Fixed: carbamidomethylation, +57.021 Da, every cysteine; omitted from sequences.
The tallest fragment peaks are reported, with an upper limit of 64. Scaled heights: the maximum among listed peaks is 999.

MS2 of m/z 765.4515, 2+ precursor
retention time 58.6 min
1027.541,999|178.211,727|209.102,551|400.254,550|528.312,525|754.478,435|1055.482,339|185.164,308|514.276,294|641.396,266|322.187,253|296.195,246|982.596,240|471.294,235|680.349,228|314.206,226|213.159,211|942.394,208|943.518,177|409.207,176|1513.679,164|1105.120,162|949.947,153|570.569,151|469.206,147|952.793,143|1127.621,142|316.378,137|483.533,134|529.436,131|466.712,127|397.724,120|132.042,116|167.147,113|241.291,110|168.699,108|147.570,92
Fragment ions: 400.254 y(4)+; 471.294 y(5)+ +A; 528.312 y(6)+ +G; 641.396 y(7)+ +L; 754.478 y(8)+ +I; 982.596 y(10)+ +EV; 213.159 b(2)+ +VL; 314.206 b(3)+ +T; 296.195 b(3)-H2O+; 185.164 a(2)+
Likeliest peptide: VLTYAEVILGAPVGK
How sure: confident, 99%
Molecular formula: C72H120N16O20
Bonds covered: 8 of 14
From protein: 2,4-dienoyl-coA reductase (MSMEG_5124, A0R2I2)
Neutral mass: 1528.888 Da
Probable co-eluting peptide: AHLDMTESGLLVPIHWATFR (3+), giving 209.102 b(2)+; 322.187 b(3)+; 680.349 y(5)+; 942.394 b(9)+; 1027.541 y(8)+; 1055.482 b(10)+

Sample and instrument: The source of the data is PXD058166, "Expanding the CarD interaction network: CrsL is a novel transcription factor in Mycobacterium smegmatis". Sample from Mycolicibacterium smegmatis. Experimental condition: material: cells; genotype: CarD-FLAG; treatment: anhydrotetracycline induction; dose: 1 ng/mL anhydrotetracycline; time: stationary phase (24 h); medium: Middlebrook 7H9 with 0.2% glycerol and 0.05% Tween 80; extract: anti-FLAG immunoprecipitation eluate. Digest: trypsin. Fragmentation was carried out by HCD, with Orbitrap Fusion Lumos as the instrument.